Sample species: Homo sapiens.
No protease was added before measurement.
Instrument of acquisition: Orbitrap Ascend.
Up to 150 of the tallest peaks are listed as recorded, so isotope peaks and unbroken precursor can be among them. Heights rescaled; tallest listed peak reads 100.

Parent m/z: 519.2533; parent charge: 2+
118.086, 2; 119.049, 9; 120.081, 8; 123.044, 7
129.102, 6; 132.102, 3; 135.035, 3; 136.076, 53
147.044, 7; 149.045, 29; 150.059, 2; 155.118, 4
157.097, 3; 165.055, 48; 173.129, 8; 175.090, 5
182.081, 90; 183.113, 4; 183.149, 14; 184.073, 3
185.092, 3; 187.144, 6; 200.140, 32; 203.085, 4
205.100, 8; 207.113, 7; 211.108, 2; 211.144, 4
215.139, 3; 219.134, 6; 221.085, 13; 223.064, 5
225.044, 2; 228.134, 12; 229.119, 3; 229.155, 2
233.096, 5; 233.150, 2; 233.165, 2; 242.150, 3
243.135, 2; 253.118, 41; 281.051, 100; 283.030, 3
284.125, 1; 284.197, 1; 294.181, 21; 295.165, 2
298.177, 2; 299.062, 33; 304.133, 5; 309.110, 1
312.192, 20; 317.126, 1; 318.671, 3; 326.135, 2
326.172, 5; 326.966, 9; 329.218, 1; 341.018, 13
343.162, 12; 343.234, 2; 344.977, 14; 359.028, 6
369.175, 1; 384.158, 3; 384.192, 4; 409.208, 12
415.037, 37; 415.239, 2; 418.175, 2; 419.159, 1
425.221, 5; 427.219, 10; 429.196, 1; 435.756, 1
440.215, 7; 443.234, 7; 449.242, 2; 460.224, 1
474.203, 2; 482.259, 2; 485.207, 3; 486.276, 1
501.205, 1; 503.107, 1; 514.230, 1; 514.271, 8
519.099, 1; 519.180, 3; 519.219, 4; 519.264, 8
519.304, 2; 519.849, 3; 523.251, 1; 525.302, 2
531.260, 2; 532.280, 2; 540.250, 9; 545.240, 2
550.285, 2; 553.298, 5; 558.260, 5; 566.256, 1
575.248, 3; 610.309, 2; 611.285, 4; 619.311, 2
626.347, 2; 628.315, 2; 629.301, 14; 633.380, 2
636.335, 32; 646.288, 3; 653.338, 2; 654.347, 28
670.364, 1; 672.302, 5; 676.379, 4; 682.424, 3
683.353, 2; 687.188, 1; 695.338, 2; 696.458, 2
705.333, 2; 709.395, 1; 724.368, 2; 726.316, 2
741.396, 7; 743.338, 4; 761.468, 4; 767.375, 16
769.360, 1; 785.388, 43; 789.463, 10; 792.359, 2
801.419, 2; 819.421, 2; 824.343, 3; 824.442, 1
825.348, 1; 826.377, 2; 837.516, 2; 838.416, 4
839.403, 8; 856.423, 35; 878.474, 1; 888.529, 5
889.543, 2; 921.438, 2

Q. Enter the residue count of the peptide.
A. Length: 9 residues.

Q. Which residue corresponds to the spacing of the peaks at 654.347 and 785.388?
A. For a gap of 131.041, the match is methionine (M), with residue mass 131.040.

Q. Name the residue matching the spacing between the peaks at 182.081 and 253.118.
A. The match is alanine (A): gap 71.037, residue mass 71.037.

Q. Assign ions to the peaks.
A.
- imm Y, 136.076
- y1, 182.081
- a2, 200.140
- b2-17, 211.108
- b2, 228.134
- y2, 253.118
- PIT-18 internal, 294.181
- TMA internal, 304.133
- PIT internal, 312.192
- b3-17, 326.135
- IDP internal, 326.172
- b3, 343.162
- y3, 384.158
- DPIT internal, 427.219
- b4, 440.215
- PITM internal, 443.234
- y4, 485.207
- PITMA internal, 514.271
- a5, 525.302
- b5, 553.298
- a6, 626.347
- b6-18, 636.335
- b6, 654.347
- y6, 695.338
- b7-18, 767.375
- b7, 785.388
- y7-18, 792.359
- b8-18, 838.416
- b8-17, 839.403
- b8, 856.423

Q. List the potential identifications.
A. NIDPITMAY - 99%